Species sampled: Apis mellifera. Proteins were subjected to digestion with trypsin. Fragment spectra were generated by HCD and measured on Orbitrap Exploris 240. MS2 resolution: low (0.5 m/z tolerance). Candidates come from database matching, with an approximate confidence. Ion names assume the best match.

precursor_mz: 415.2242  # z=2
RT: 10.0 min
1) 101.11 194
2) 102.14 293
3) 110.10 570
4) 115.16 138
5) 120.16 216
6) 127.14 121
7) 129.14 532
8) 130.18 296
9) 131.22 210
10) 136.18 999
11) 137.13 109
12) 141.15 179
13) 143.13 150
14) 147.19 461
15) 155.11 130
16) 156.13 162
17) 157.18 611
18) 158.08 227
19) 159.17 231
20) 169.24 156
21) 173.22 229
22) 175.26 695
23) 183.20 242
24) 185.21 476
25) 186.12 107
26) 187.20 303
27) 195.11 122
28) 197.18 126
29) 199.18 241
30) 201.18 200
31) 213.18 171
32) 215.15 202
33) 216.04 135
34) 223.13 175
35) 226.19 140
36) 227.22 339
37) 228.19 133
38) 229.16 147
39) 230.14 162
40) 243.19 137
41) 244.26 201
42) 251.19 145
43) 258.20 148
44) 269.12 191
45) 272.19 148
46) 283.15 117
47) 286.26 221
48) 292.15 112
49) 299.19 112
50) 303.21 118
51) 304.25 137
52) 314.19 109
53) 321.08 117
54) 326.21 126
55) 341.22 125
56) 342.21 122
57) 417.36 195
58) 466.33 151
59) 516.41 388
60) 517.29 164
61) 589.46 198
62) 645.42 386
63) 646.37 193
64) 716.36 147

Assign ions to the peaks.
157.18: a2
175.26: y1
185.21: b2
286.26: a3 or y2-H2O
304.25: y2
314.19: b3
417.36: y3
516.41: y4
517.29: y4 iso1
645.42: y5
646.37: y5 iso1

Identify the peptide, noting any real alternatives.
SPEVLER
Confidence: probable, 95%

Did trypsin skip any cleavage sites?
No missed cleavages.

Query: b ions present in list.
b2 and b3.